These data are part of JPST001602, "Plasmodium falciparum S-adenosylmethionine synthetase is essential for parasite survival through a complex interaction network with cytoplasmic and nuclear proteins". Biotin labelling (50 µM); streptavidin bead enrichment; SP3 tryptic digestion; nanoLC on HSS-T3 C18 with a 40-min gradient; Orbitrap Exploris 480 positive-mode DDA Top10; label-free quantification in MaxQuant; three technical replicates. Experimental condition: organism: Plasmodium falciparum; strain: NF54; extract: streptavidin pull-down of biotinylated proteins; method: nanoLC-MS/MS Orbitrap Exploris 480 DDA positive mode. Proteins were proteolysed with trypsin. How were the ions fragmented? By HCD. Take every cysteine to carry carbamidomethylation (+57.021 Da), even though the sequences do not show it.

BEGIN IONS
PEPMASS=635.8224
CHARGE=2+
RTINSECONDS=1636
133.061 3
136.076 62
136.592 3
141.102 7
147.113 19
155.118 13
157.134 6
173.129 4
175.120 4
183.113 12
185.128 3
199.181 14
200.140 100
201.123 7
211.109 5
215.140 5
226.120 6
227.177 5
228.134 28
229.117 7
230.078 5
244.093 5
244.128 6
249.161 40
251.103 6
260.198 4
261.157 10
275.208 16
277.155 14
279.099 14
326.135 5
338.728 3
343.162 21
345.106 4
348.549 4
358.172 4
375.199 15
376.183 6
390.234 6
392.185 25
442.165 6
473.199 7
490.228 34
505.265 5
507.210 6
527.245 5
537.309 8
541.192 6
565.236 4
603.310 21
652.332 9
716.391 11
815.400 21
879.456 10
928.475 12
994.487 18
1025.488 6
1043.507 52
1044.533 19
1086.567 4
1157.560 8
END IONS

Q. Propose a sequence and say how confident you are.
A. NIDIYDFDKK [99%]

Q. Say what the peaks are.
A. 147.113: y(1), 275.208: y(2), 390.234: y(3), 537.309: y(4), 652.332: y(5), 815.400: y(6), 928.475: y(7), 1043.507: y(8), 228.134: b(2), 343.162: b(3), 1025.488: y(8)-H2O, 211.109: b(2)-NH3, 326.135: b(3)-NH3, 200.140: a(2), 201.123: internal-ID-CO, 229.117: internal-ID, 244.128: internal-DK, 249.161: internal-IY-CO, 251.103: internal-YD-CO, 277.155: internal-IY, 279.099: internal-YD, 392.185: internal-DIY, 505.265: internal-IDIY, 507.210: internal-DIYD, 541.192: internal-YDFD, 136.076: imm(Y)

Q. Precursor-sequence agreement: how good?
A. Calculation gives m/z 635.8193, hence an error of +4.8 ppm.